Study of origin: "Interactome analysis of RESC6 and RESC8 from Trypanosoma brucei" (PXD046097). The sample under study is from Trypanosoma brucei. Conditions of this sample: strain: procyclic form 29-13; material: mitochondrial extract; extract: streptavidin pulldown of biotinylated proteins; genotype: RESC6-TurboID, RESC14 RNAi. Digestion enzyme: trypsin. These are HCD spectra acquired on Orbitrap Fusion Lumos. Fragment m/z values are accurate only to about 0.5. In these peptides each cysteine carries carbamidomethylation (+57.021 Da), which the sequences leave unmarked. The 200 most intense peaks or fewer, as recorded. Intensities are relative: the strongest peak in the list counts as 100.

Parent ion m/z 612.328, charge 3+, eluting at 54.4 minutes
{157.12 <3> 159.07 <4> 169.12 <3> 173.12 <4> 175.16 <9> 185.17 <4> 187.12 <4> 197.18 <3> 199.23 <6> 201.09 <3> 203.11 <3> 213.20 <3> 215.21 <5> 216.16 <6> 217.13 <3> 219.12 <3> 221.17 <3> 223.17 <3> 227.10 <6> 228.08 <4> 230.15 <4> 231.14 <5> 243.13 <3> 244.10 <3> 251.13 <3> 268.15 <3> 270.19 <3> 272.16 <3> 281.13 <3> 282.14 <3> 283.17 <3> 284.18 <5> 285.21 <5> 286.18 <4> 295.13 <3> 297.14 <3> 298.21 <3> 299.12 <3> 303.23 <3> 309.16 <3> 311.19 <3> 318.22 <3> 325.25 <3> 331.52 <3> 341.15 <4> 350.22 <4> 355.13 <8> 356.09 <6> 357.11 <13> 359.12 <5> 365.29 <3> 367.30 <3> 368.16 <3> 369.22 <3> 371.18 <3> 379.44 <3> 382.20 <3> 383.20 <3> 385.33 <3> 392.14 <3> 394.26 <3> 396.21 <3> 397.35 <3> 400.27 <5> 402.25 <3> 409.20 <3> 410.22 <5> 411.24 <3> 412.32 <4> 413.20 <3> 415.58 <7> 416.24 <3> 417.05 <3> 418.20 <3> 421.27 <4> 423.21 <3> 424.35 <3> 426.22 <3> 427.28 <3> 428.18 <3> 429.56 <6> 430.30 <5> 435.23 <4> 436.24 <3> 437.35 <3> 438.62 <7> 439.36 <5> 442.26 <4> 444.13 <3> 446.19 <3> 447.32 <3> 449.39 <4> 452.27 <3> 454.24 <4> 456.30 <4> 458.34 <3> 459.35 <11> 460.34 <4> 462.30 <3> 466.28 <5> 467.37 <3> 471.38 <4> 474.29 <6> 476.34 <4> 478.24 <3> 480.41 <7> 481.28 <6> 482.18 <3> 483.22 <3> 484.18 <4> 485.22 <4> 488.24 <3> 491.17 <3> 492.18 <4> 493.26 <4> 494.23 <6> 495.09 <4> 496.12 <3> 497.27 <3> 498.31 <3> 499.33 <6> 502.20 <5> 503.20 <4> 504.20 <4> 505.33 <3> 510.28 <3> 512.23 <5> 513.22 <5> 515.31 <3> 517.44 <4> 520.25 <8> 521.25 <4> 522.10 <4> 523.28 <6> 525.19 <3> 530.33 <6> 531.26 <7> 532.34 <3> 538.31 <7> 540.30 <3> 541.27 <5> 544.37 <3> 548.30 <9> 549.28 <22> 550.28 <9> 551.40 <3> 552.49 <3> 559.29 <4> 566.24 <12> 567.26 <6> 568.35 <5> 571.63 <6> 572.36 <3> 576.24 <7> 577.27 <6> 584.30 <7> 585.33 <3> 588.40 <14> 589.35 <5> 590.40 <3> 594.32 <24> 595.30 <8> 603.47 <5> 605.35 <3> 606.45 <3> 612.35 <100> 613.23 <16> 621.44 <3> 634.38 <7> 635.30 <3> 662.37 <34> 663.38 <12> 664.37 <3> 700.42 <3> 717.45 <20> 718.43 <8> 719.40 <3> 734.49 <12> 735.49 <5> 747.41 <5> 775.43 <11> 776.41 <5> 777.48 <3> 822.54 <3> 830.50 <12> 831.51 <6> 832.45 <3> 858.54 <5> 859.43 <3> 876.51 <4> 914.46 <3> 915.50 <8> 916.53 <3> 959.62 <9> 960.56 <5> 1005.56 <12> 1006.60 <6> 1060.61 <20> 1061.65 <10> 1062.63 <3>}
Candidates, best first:
1) RYDNLITELEEGVKR, probability 0.99
Calculated mass: 1833.9585 Da | Protein: Dynamin-type G domain-containing protein (Tb07.22O10.400, Q57XN3) | Taxon: Trypanosoma brucei
Identified fragments: 175.16 [y1]; 303.23 [y2]; 402.25 [y3]; 459.35 [y4]; 588.40 [y5]; 717.45 [y6]; 830.50 [y7]; 416.24 [y7²⁺]; 959.62 [y8]; 480.41 [y8²⁺]; 1060.61 [y9]; 435.23 [b3]; 549.28 [b4]; 662.37 [b5]; 775.43 [b6]; 876.51 [b7]; 1005.56 [b8]; 157.12 [y1-H2O]; 460.34 [y4 M+1]; 550.28 [b4 M+1]; 589.35 [y5 M+1]; 663.38 [b5 M+1]; 718.43 [y6 M+1]; 776.41 [b6 M+1]; 831.51 [y7 M+1]; 960.56 [y8 M+1]; 1006.60 [b8 M+1]; 1061.65 [y9 M+1]